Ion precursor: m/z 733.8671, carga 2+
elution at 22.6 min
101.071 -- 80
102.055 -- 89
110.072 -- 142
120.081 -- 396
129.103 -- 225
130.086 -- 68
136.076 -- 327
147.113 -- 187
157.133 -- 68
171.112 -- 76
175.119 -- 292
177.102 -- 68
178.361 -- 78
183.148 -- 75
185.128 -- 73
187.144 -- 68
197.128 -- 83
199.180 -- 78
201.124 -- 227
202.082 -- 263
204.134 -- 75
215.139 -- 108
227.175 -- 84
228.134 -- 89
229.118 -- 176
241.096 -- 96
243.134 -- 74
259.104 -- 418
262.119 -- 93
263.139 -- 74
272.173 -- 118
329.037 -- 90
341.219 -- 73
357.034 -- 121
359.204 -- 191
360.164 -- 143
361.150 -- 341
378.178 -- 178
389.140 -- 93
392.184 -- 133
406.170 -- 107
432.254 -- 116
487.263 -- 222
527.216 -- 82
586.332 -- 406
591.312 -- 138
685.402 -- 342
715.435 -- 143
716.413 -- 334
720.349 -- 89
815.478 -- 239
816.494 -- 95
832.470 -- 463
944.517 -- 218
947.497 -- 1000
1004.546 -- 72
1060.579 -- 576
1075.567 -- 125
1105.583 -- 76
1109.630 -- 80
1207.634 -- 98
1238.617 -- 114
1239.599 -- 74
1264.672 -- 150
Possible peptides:
- DIYMEVANVSIGR (confidence 99%)
Molecular formula: C63H103N17O21S; Explained intensity: 22%; Bonds covered: 7 of 12; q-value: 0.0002; Protein's organism: Vibrio cholerae; Neutral mass: 1465.720 Da; Residues the ladder does not order: D1-I2, A7-V9, S10-G12
Fragment annotation: y1 +R = 175.119; y4 +SIG = 432.254; y7 +ANV = 716.413; y8 +V = 815.478; y9 +E = 944.517; y10 +M = 1075.567; y11 +Y = 1238.617; b2 +DI = 229.118; b3 +Y = 392.184; a2 = 201.124; imm E = 102.055; imm Y = 136.076

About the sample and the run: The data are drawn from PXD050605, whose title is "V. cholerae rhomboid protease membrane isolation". The sample was taken from Vibrio cholerae O1 biovar El Tor str. N16961. Membrane fractions of Vibrio cholerae wild type, a glpG deletion mutant and an rssP insertion mutant were compared by label-free proteomics. The aim was to find proteins that need the rhomboid proteases GlpG or RssP for membrane localization. Digestion protease: trypsin. Source instrument: Orbitrap Fusion Lumos.